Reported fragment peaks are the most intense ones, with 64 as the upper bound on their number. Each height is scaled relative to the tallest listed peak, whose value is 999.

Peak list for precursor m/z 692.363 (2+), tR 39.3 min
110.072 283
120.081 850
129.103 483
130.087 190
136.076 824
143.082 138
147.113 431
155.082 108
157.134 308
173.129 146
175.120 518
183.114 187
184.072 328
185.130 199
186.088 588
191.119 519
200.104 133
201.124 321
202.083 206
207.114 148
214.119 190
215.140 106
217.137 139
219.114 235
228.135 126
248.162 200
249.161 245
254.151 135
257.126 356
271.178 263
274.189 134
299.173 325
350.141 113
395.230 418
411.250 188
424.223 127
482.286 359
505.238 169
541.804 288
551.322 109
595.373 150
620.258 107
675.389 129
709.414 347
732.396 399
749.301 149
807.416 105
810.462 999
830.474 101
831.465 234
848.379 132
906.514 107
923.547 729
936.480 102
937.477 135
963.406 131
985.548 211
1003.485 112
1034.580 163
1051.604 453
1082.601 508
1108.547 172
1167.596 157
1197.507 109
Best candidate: GSGMQLTNIAHVR
Chance of being right: 99%
Calculated monoisotopic mass: 1382.7089 Da; Bonds covered: 10 of 12; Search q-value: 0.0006; Neutral mass: 1382.711 Da
Identified fragments: 110.072 Imm-H | 175.120 y1 | 184.072 b3-H2O | 202.083 b3 | 274.189 y2 | 299.173 internal-NIA | 411.250 y3 | 482.286 y4 | 595.373 y5 | 709.414 y6 | 810.462 y7 | 906.514 y8-NH3 | 923.547 y8 | 1034.580 y9-NH3 | 1051.604 y9

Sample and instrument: Digestion of the proteins employed trypsin. The fragmentation method was HCD.